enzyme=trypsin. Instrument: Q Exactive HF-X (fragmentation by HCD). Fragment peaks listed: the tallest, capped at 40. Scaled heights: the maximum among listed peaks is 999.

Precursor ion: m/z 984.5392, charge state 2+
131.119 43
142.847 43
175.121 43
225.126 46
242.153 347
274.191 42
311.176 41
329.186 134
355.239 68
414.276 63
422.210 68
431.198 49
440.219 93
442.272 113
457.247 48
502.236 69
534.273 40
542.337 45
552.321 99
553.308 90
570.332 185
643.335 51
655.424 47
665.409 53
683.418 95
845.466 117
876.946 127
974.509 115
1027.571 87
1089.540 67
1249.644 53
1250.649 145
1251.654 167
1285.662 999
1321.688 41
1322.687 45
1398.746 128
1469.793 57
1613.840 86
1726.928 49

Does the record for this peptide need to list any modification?
Negative.

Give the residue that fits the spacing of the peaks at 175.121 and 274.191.
Gap 99.070: valine (V), residue mass 99.068.

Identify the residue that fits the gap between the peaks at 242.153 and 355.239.
The peaks are 113.086 apart, matching leucine or isoleucine (L/I) with residue mass 113.084.

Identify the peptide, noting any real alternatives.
{"IQIGSALPVDEPLTMEVR": "99%"}

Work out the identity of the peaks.
m/z 1285.66: y11
m/z 242.15: b2
m/z 570.33: b6
m/z 329.19: IGSA internal
m/z 1398.75: y12
m/z 845.47: y7
m/z 974.51: y8
m/z 552.32: b6-H2O
m/z 683.42: b7
m/z 553.31: b6-NH3
m/z 1613.84: y15
m/z 355.24: b3
m/z 1089.54: y9
m/z 1469.79: y13
m/z 665.41: b7-H2O
m/z 643.34: y11²⁺
m/z 1726.93: y16
m/z 655.42: a7
m/z 225.13: b2-NH3
m/z 542.34: a6
m/z 175.12: y1
m/z 274.19: y2
m/z 534.27: y4

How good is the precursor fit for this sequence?
Expected m/z 984.5272; deviation +12.2 ppm.

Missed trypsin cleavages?
Zero missed sites.

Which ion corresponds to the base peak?
The peak at m/z 1285.662 comes from y11, that is, the last 11 residues (PVDEPLTMEVR), charge 1+.